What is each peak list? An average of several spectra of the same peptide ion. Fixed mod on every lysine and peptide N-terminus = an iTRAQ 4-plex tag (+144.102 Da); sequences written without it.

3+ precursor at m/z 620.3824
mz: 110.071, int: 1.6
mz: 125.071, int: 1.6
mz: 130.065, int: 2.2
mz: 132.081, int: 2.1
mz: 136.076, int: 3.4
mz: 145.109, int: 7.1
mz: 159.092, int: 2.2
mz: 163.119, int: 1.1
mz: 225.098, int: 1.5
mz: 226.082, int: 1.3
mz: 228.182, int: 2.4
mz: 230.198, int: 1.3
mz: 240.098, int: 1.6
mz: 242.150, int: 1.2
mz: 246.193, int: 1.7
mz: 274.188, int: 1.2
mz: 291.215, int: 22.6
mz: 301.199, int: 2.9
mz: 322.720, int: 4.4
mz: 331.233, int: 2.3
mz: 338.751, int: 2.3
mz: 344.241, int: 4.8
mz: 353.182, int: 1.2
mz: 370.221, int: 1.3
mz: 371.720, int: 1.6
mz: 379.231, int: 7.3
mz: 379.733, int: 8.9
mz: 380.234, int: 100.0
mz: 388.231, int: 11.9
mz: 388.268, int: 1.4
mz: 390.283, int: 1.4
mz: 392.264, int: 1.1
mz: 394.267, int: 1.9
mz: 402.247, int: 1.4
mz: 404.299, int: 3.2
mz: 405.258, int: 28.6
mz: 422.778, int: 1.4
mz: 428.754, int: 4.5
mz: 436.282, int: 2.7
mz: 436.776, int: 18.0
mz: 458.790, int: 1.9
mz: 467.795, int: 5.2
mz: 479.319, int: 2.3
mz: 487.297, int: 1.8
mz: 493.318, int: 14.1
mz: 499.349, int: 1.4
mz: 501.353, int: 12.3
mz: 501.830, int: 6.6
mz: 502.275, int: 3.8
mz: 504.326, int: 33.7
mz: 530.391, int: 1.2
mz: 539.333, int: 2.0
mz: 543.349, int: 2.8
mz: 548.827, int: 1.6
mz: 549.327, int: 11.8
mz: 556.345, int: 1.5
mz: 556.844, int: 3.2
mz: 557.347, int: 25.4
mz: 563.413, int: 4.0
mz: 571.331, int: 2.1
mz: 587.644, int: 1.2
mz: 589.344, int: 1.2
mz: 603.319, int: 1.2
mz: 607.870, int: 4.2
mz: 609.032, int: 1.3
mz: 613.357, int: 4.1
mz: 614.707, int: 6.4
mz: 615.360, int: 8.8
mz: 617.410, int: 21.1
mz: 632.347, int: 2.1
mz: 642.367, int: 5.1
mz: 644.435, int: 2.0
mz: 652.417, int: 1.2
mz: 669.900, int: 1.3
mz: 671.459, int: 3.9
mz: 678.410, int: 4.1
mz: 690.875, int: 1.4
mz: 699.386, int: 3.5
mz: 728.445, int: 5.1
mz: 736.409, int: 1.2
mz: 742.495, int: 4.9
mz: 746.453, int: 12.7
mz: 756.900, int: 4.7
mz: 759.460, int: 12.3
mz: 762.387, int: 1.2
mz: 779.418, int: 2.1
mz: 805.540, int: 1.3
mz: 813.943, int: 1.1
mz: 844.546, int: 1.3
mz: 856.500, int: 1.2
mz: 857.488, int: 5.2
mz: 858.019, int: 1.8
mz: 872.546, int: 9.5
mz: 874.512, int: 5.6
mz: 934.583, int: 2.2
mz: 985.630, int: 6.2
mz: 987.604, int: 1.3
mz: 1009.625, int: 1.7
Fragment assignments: y1 +K 291.215, y2 +N 405.258, y3 +V 504.326, y4 +L 617.410, y5 +E 746.453, y6 +Q 874.512, y7 +L 987.604, b2 +IK 530.391, b3 +N 644.435, b3(2+) 322.720, b4 +D 759.460, b4(2+) 380.234, b5 +I 872.546, b5(2+) 436.776, b6 +L 985.630, b6(2+) 493.318, b7(2+) +Q 557.347, b9(2+) +EL 678.410, y1-NH3 274.188, y2-NH3 388.231, y3-NH3 487.297, y5-H2O 728.445, y6-H2O 856.500, y6-NH3 857.488, y6-H2O(2+) 428.754, b4-NH3(2+) 371.720, b8-NH3(2+) 613.357, b9-NH3(2+) 669.900, a1 230.198, a5 844.546, prec-NH3(3+) 614.707, LQ internal 242.150, KND internal 502.275, KNDI internal 615.360, intact tag 145.109
Proposed peptides:
1) IKNDILQELVNK - confident, 99%
Modifications: only the fixed ones | Calculated mass: 1858.1253 Da | Matched intensity: 69% | Stretches of unproven order: I1-K2

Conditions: Species sampled: Plasmodium falciparum. The data were collected using HCD fragmentation.